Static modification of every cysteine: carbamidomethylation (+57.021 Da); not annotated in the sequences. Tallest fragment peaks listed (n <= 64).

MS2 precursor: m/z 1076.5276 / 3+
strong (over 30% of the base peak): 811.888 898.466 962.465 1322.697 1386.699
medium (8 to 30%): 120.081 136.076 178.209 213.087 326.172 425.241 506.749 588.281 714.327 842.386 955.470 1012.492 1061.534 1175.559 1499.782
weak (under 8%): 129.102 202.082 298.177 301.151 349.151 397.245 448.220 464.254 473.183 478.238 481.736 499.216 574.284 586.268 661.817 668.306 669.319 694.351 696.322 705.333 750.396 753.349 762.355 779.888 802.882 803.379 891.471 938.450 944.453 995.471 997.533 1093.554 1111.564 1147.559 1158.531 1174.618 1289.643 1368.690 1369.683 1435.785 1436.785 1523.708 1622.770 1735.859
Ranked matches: no reliable match
Observed mass: 3226.561 Da

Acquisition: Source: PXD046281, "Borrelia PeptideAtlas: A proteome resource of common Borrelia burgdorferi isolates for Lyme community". Species sampled: Borreliella burgdorferi. Sample conditions: run type: fraction series; strain: B31-5A4; extract: total proteome, high pH reversed-phase fractionation; fraction: fraction 12.